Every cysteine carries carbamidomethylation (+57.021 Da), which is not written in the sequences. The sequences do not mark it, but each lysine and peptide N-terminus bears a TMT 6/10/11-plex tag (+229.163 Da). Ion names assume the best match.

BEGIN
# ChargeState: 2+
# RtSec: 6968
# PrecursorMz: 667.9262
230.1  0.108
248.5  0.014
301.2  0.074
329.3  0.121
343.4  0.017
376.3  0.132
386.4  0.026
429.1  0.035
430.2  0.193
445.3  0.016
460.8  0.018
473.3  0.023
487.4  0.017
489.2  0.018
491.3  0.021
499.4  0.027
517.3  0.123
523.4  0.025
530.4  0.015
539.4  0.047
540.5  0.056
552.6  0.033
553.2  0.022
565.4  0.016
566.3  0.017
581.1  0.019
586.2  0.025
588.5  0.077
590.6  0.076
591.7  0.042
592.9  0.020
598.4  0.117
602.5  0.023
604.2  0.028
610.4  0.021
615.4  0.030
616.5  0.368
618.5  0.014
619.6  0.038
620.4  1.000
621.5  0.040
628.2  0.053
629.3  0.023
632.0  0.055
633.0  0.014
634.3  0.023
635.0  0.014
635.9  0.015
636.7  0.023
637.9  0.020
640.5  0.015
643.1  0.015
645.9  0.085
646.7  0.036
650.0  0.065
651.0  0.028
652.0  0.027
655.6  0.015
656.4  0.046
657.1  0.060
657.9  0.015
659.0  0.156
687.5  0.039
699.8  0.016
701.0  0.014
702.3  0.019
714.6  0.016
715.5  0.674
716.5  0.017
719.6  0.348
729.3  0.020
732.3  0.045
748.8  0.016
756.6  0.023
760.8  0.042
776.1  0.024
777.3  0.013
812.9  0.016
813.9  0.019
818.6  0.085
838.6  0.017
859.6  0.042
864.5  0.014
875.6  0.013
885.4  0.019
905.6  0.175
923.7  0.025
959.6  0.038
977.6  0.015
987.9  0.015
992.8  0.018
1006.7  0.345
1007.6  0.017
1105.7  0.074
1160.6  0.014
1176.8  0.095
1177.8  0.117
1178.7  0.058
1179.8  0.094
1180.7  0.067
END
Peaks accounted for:
mz,ion
301.2,a1
329.3,b1
376.3,y1
430.2,b2
499.4,b3-H2O
517.3,b3
523.4,y2
588.5,a4
598.4,b4-H2O
602.5,y3-H2O
616.5,b4
620.4,y3
621.5,y3 13C
659.0,parent-H2O^2+
687.5,a5
715.5,b5
716.5,b5 13C
719.6,y4
818.6,y5
905.6,y6
959.6,b7
1006.7,y7
1007.6,y7 13C
Peptide call: VTSVVPFK 99%
Chemical formula: C58[13C]8H109N11[15N]2O15 | Error: +0.2 ppm | Intensity explained: 63% | Cleavages seen: 7 of 7 | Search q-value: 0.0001 | Protein: Activity-dependent neuroprotector homeobox protein 2 (ADNP2, Q6IQ32) | Protein positions: 1011-1018 | Species: Homo sapiens | Stretches of unproven order: none

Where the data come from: The sample was prepared from Homo sapiens. Sample conditions: run type: fraction series; strain: Jurkat; material: cells; health: T-cell acute lymphoblastic leukemia cell line; time: 4 hours; tmt channels: vehicle (DMSO) x3, ALV1 1 µM, ALV2 1 µM; fraction: 11. Digested with trypsin. The instrument was Orbitrap Fusion Lumos, and the fragmentation method was CID. Fragments were measured at unit resolution, so match them within 0.5 m/z.